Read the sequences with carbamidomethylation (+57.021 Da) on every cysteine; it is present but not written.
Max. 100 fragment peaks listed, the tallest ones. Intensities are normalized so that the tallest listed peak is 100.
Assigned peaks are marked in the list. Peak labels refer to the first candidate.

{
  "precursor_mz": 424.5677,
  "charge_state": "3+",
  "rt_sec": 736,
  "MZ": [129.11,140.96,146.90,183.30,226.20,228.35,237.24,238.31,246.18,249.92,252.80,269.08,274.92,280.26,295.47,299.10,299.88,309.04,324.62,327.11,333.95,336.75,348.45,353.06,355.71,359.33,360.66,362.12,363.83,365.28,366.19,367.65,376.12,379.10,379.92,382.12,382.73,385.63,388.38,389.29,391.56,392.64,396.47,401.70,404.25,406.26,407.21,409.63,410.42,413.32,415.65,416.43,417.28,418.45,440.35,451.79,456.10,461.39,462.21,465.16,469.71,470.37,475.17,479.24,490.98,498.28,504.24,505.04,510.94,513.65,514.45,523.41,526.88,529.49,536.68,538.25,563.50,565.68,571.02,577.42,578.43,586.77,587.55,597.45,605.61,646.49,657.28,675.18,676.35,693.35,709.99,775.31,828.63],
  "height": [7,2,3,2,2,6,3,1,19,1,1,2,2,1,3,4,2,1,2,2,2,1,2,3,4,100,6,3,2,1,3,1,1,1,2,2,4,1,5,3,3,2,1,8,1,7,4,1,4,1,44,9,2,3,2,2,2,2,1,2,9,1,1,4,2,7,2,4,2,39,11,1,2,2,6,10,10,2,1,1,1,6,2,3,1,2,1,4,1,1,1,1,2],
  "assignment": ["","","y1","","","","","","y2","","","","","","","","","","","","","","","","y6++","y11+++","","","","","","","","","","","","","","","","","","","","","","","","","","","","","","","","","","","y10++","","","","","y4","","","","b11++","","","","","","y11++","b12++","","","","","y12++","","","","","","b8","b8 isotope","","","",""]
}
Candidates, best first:
* VPHGGGGIVHDVK: secure, 99%
Mods: none | Theoretical neutral mass: 1270.6782 Da | Source protein: DNA-directed RNA polymerase subunit beta (rpoB, A0A2T5IJE2) | Residues: 875-887 | Measured neutral mass: 1270.681 Da

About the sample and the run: The sample was prepared from Trichococcus patagoniensis. Sample conditions: strain: DSM 18806T; material: cells; treatment: growth at 30 °C; extract: French press lysate, in-gel tryptic digest; fraction: gel slice d. Digestion protease: trypsin. Spectra from LTQ Orbitrap, fragmentation method CID. Fragments were measured at unit resolution, so match them within 0.5 m/z.